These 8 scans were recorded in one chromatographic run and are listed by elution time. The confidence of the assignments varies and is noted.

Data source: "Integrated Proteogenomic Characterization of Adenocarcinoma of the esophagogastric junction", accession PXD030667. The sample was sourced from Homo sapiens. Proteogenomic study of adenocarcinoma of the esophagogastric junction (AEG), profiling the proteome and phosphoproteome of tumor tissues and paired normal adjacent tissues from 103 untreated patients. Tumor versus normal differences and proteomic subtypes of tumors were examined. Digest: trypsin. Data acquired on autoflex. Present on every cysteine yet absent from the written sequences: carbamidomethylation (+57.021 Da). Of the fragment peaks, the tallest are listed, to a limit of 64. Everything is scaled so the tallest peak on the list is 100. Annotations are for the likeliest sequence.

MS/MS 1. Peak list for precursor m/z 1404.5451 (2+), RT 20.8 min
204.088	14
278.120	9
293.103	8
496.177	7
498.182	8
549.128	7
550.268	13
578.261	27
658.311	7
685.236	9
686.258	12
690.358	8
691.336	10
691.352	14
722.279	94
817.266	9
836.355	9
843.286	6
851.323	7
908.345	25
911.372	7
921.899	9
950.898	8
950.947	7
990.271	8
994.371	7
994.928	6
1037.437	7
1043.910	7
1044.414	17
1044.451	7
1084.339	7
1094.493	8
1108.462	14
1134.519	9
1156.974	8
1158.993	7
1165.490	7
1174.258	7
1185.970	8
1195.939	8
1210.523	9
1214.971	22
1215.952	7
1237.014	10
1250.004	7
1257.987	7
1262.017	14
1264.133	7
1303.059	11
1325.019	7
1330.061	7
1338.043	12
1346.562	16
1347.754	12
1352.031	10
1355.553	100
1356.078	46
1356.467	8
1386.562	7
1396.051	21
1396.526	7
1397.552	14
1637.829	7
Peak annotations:
722.279  y7
851.323  y8
908.345  y9
578.261  b6
691.352  b7
1043.910  b19++
1156.974  b21++
1257.987  b23++
1352.031  b25++
994.928  b19-H3PO4++
1165.490  b22-H3PO4++
1303.059  b25-H3PO4++
550.268  a6
1355.553  precursor-H3PO4++
1396.051  precursor-NH3++
Candidate: PGTQGHLGPEKEEEES[+79.9663]DGEPEDSSTS
How sure: 0.90
Alternatives: none in contention
Elemental formula: C109H167N30O55P; Monoisotopic mass: 2807.0931 Da

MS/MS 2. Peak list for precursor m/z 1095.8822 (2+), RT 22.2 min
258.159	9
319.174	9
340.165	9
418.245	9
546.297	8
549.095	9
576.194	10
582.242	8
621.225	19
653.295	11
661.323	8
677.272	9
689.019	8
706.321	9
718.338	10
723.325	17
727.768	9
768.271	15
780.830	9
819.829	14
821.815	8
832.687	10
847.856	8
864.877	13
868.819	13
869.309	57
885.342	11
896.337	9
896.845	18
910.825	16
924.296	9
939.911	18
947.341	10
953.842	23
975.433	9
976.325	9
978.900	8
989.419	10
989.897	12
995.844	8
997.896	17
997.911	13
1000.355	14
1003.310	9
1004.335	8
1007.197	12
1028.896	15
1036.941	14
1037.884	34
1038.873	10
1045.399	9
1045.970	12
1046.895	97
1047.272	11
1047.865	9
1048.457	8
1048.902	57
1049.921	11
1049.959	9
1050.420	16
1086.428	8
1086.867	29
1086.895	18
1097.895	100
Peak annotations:
319.174  y3
418.245  y4
546.297  y6
661.323  y7
718.338  y8
885.342  y9
1000.355  y10
868.819  y17++
768.271  b7
896.337  b9
727.768  y15-H3PO4++
819.829  y17-H3PO4++
953.842  y19-H3PO4++
621.225  b6-H2O
1046.895  precursor-H3PO4++
1086.867  precursor-H2O++
Candidate: SVST[+79.9663]PSEAGS[+79.9663]QDS[+79.9663]GDGAVGSR
How sure: 0.40
Alternatives: SVST[+79.9663]PS[+79.9663]EAGSQDS[+79.9663]GDGAVGSR [0.15]; S[+79.9663]VSTPSEAGS[+79.9663]QDS[+79.9663]GDGAVGSR [0.10]; SVS[+79.9663]TPSEAGS[+79.9663]QDS[+79.9663]GDGAVGSR [0.10]; other [0.25]

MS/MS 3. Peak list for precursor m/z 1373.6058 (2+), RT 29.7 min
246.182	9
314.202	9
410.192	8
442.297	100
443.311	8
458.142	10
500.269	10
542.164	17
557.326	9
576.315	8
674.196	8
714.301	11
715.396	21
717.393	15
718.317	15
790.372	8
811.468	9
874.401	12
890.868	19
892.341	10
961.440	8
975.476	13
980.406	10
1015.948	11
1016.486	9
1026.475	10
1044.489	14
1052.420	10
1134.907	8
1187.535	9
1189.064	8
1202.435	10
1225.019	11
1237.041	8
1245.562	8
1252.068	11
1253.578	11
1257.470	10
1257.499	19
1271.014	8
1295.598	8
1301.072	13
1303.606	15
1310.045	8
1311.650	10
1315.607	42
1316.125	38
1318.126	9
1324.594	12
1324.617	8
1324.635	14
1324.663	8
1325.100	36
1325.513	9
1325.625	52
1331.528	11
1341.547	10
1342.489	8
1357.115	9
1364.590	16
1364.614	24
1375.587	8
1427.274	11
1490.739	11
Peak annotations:
246.182  y2
442.297  y4
557.326  y5
715.396  y7
874.401  b7
975.476  b8
1257.499  b10
1044.489  b9-H3PO4
1324.617  precursor-H3PO4++
1364.614  precursor-H2O++
Candidate: EKEEETKTS[+79.9663]N[+0.9840]GDLSDSTVSADPVVK
How sure: 0.40
Alternatives: EKEEETKTS[+79.9663]NGDLSDSTVSADPVVK at M+1 [0.05]; other [0.55]

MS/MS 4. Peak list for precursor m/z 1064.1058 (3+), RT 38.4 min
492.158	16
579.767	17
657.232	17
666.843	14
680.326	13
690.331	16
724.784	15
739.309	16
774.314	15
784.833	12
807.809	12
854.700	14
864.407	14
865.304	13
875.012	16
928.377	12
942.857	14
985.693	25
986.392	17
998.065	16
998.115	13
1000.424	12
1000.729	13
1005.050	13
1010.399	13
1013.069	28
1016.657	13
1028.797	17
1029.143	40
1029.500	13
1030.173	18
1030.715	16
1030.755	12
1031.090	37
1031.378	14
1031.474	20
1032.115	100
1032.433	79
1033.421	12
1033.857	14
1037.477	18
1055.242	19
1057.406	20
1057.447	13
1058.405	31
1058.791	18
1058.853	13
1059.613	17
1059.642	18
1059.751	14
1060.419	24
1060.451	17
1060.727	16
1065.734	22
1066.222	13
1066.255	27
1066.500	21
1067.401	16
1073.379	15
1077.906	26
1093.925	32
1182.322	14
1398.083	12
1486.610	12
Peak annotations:
864.407  y9
1093.925  y23++
690.331  b6
579.767  b12++
1077.906  b22++
1057.447  b23-H3PO4++
1058.405  precursor-NH3+++
Candidate: PPFNPHGGAEPGADS[+79.9663]AEGDVGDGDGDFGAGVNK
How sure: 0.60
Alternatives: other [0.40]

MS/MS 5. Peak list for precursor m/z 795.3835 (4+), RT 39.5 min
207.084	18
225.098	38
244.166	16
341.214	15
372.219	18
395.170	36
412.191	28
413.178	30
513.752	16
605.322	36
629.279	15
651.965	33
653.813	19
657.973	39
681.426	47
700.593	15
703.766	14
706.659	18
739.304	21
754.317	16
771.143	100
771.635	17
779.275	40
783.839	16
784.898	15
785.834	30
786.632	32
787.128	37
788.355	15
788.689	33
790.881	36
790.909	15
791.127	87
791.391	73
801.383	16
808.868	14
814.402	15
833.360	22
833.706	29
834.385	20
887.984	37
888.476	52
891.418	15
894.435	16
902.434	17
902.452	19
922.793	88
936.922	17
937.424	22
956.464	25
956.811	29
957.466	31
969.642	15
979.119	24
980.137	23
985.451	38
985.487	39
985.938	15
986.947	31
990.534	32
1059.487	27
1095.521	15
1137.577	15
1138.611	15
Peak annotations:
244.166  y2
372.219  y3
681.426  y6
341.214  y6++
990.534  y9
887.984  y17++
922.793  y26+++
956.464  y27+++
985.487  y28+++
225.098  b2
413.178  b4
513.752  b10++
985.938  b19++
833.360  b24+++
979.119  b28+++
207.084  b2-H2O
395.170  b4-H2O
653.813  b13-H3PO4++
785.834  b15-H2O++
790.881  precursor-H2O++++
791.127  precursor-NH3++++
Candidate: SHSTPSSSVRPNS[+79.9663]PSPTALAFGDHPIVQPK
How sure: 0.65
Alternatives: SHSTPSS[+79.9663]SVRPNSPSPTALAFGDHPIVQPK [0.05]; SHSTPSSS[+79.9663]VRPNSPSPTALAFGDHPIVQPK [0.05]; other [0.25]

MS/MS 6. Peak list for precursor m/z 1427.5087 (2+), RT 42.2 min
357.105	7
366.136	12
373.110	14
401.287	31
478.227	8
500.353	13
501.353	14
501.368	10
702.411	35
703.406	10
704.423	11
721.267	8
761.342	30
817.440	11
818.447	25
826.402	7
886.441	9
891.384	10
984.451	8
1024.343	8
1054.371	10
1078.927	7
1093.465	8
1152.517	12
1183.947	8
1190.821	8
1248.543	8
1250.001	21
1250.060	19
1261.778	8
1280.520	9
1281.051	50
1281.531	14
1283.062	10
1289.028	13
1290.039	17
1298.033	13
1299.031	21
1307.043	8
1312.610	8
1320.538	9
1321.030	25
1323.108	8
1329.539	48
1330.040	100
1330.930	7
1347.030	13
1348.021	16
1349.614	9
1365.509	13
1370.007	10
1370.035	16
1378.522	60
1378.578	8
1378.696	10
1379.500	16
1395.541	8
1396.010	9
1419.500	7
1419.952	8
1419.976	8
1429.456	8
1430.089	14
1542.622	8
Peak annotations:
401.287  y3
500.353  y4
702.411  y6
817.440  y7
761.342  b6
1378.522  precursor-H3PO4++
Candidate: M[+15.9949]ENLKEEEDDDS[+79.9663]S[+79.9663]TAS[+79.9663]DSDVLIR
How sure: 0.35
Alternatives: M[+15.9949]ENLKEEEDDDS[+79.9663]S[+79.9663]T[+79.9663]ASDSDVLIR [0.15]; M[+15.9949]ENLKEEEDDDS[+79.9663]ST[+79.9663]AS[+79.9663]DSDVLIR [0.10]; M[+15.9949]ENLKEEEDDDSS[+79.9663]T[+79.9663]AS[+79.9663]DSDVLIR [0.10]; other [0.30]

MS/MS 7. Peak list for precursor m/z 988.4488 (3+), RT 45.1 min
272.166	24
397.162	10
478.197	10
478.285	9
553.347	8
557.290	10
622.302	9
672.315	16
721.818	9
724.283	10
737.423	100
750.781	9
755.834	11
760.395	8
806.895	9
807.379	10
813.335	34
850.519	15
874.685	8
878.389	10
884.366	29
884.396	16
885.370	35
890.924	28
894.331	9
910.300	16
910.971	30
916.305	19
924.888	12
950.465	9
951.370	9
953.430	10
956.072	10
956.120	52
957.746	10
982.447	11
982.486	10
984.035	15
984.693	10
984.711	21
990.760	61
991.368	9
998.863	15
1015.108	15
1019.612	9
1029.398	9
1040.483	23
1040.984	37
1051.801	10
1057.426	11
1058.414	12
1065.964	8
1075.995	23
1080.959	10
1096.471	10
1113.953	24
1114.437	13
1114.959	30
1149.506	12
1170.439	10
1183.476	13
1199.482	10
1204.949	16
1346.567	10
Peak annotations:
272.166  y2
553.347  y5
737.423  y7
850.519  y8
806.895  y16++
890.924  y18++
1040.483  y21++
1075.995  y22++
813.335  b8
884.366  b9
1096.471  b11
1183.476  b12
1057.426  b22++
1113.953  b23++
1346.567  b28++
750.781  b15-H2O++
982.447  precursor-H2O+++
1040.984  y21++ 13C
Candidate: SEHSN[+0.9840]GTVAPDSPAS[+79.9663]PASDGPALPSPAIPR
How sure: 0.55
Alternatives: other [0.45]

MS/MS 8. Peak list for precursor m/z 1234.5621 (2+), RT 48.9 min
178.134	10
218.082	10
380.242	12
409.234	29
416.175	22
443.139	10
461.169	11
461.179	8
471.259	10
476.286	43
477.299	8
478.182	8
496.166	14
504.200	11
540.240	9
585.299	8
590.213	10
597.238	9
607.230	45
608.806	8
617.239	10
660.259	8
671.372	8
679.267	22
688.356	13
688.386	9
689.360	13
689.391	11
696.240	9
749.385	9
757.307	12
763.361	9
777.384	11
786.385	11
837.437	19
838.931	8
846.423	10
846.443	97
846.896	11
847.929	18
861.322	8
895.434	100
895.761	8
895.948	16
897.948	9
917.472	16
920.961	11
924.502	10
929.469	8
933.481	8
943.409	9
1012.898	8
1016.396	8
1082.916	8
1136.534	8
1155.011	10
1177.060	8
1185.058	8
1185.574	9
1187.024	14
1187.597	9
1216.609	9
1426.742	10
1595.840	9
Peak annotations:
409.234  y3
846.896  y16++
895.434  y17++
478.182  b4
607.230  b5
943.409  b9
688.386  y6-H3PO4
846.443  y8-H3PO4
933.481  y9-H3PO4
1216.609  y12-H3PO4
608.806  y12-H3PO4++
1426.742  y14-H3PO4
749.385  y15-H3PO4++
461.169  b4-NH3
590.213  b5-NH3
660.259  b6-H2O
757.307  b7-H2O
1136.534  b11-NH3
1185.058  precursor-H3PO4++
416.175  TNEA internal
476.286  PPAPL internal
689.391  y6-H3PO4 13C
Candidate: DFTNEAPPAPLPDASASPLS[+79.9663]PHR at M+1
How sure: 0.75
Alternatives: DFTNEAPPAPLPDAS[+79.9663]ASPLSPHR at M+1 [0.10]; DFTNEAPPAPLPDASAS[+79.9663]PLSPHR at M+1 [0.05]